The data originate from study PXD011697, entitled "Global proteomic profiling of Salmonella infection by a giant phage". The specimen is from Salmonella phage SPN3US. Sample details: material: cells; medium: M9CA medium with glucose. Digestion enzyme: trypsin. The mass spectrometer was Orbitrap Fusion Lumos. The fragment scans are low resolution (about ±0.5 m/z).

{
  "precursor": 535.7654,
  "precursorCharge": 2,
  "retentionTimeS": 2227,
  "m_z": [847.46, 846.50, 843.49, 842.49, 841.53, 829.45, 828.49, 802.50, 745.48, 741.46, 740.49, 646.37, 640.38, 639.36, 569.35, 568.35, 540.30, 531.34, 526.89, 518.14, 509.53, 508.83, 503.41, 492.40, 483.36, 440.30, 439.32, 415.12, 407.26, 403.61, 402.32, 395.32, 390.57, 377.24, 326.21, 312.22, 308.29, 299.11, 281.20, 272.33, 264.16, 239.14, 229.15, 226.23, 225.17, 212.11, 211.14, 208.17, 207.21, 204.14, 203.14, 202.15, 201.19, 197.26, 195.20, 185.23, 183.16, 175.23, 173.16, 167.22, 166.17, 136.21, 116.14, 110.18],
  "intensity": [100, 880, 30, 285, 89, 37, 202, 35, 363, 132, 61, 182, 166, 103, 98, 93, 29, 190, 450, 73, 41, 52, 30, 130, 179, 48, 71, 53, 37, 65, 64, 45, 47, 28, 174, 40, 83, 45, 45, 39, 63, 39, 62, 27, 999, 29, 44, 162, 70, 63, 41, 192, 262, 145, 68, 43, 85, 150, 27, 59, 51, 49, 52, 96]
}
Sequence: SHTVDELNR
Estimated confidence: very strong, 99%
Other possibilities: none close
Modified residues: none; Molecular formula: C43H71N15O17; Theoretical neutral mass: 1069.5152 Da; Intensity explained: 60%; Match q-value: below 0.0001; Measured neutral mass: 1069.516 Da; Order not fixed by the main ion series: L7-N8
Matched peaks: 110.18 is imm H; 175.23 is y1; 197.26 is a2; 207.21 is b2-H2O; 208.17 is b2-NH3; 225.17 is b2; 308.29 is b3-H2O; 326.21 is b3; 402.32 is y3; 407.26 is b4-H2O; 483.36 is y8-H2O²⁺; 492.40 is y8²⁺; 526.89 is p-H2O²⁺; 531.34 is y4; 540.30 is b5; 646.37 is y5; 745.48 is y6; 828.49 is y7-H2O; 846.50 is y7; 847.46 is y7 M+1